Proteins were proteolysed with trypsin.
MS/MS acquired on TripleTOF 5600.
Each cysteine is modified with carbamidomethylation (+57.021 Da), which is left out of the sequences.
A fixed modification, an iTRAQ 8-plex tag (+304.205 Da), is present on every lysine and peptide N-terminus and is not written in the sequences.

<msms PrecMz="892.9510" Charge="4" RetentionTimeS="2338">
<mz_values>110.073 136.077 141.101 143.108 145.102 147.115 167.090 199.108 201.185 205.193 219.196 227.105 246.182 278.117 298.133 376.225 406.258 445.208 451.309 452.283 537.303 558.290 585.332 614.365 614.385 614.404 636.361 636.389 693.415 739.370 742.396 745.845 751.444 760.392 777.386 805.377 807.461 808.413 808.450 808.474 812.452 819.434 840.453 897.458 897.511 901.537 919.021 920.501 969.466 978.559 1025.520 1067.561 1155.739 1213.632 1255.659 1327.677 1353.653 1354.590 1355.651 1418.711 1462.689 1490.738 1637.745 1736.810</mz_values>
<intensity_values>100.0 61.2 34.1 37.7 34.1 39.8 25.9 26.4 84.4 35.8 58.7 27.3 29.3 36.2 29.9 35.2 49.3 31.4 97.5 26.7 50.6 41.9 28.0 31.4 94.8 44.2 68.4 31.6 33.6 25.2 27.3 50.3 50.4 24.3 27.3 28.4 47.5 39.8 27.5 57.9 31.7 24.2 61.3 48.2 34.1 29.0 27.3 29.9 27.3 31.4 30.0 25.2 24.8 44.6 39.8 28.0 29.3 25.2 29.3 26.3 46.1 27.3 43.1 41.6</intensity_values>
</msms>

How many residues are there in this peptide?
Peptide length = 26 residues.

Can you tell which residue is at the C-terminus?
K, that is, lysine.

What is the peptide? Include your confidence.
#1 TMVGFGPEDDHFVAELTYNYGIGHYK (prob. 0.99)

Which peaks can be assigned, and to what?
110.073: imm. H, 136.077: imm. Y, 376.225: y3^2, 406.258: b1, 451.309: y1, 537.303: b2, 614.385: y2, 636.361: b3, 739.370: y16^3, 745.845: b11^2, 751.444: y3, 760.392: y10^2, 808.413: y11-NH3^2, 808.450: y4, 840.453: b5, 897.458: b6, 978.559: y6, 1255.659: y8, 1353.653: b10, 1418.711: y9, 1637.745: b12, 1736.810: b13

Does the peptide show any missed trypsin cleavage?
No.

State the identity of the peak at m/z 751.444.
The ion observed at m/z 751.444 is y3. It represents the last 3 residues (HYK), charge 1+.

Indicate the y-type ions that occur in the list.
y1, y2, y3, y4, y6, y8, y9, y10 and y16.

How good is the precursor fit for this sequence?
The calculated m/z is 892.9471, so the error is +4.3 ppm.